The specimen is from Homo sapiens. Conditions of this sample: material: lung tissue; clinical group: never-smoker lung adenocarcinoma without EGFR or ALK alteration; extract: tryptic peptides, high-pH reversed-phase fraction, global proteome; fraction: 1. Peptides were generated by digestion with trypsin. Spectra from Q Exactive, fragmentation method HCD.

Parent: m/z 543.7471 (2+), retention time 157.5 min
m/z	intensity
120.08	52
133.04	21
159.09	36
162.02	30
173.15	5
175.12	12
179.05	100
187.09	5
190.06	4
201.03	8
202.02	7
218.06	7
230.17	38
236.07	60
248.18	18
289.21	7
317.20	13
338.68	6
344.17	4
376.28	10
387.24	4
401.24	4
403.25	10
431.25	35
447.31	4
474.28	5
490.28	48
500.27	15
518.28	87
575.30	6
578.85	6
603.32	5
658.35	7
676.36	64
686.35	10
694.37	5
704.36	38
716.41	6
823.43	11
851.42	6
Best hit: [TMT6plex]-SNSWFGC[Carbamidomethyl]
Confidence: confident, 99%
Modified residues: a TMT 6/10/11-plex tag on the N-terminus and carbamidomethylation on C7
Formula: C45[13C]4H68N11[15N]O14S
Error: -0.6 ppm
Explained intensity: 80%
Backbone bonds with an ion: 6 of 6
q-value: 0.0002
Precursor neutral mass: 1085.480 Da
Matched peaks: imm F = 120.08 | imm C(cam) = 133.04 | imm W = 159.09 | y1 = 179.05 | y2-18 = 218.06 | whole tag = 230.17 | y2 = 236.07 | a1 = 289.21 | b1 = 317.20 | a2 = 403.25 | b2 = 431.25 | a3 = 490.28 | b3-18 = 500.27 | b3 = 518.28 | a4 = 676.36 | b4-18 = 686.35 | b4 = 704.36 | a5 = 823.43 | b5 = 851.42